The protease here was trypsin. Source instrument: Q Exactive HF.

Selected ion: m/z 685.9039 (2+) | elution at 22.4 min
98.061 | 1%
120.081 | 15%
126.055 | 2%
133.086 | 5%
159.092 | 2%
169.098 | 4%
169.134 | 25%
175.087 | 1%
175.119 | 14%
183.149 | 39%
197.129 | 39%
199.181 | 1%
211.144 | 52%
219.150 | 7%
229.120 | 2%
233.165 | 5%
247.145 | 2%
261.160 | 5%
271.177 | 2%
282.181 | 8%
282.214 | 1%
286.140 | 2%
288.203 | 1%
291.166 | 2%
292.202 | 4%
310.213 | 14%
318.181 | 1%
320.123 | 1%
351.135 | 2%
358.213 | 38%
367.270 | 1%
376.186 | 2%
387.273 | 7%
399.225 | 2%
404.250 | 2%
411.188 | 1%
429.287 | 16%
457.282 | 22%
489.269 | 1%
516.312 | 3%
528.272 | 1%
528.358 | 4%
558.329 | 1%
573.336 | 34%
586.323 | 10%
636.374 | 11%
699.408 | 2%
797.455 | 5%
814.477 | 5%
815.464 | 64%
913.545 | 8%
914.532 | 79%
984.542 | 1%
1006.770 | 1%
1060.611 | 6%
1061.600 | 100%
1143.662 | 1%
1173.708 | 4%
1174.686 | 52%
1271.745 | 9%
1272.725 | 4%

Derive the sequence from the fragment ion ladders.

Precursor at m/z 685.9039 and 2+, hence neutral mass 1369.793 Da.

y series, C-terminal residue first, counted from water plus a proton (19.018):
y1 175.119: +156.101 = R
y2 288.203: +113.084 = L/I
y3 387.273: +99.070 = V
y4 516.312: +129.039 = E
y5 573.336: +57.024 = G
y7 815.464: +242.128 = tentatively E + L/I, or K + N, order unknown
y8 914.532: +99.068 = V
y9 1061.600: +147.068 = F
y10 1174.686: +113.086 = L/I
y11 1271.745: +97.059 = P
From the end of the y ladder to the whole peptide (MH+): 99.06 = V

b ions, from the N-terminus, starting at a proton (1.007):
b2 197.129: +196.122 = tentatively P + V, order unknown
b3 310.213: +113.084 = L/I
b4 457.282: +147.069 = F
b? 984.542: +527.260 = a stretch that the mass alone does not identify
Step from the final b ion to the whole peptide (MH+ - H2O): 368.25 = a stretch that the mass alone does not identify

Together the steps give VPLFV[242.128 Da]GEVLR, with each open stretch written as its mass. L = Leu or Ile.

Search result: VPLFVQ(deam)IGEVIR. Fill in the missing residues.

Gap 242.128 -> Q(deam)I (242.127)
The peptide's calculated mass is 1369.797 Da.

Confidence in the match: 0.99
Ion assignments: 120.081 Imm-F, 169.134 a2, 175.119 y1, 183.149 internal-PL-28, 197.129 b2, 211.144 internal-PL, 219.150 internal-FV-28, 229.120 internal-VQ(deam), 233.165 internal-LF-28, 247.145 internal-FV, 261.160 internal-LF, 271.177 y2-17, 286.140 internal-GEV, 288.203 y2, 292.202 b3-18, 310.213 b3, 358.213 internal-PLF, 376.186 internal-FVQ(deam), 387.273 y3, 399.225 internal-VQ(deam)IG, 429.287 a4, 457.282 b4, 489.269 internal-LFVQ(deam), 516.312 y4, 573.336 y5, 586.323 internal-PLFVQ(deam), 636.374 y11^2+, 699.408 internal-PLFVQ(deam)I, 797.455 y7-18, 815.464 y7, 914.532 y8, 984.542 b9, 1061.600 y9, 1174.686 y10, 1271.745 y11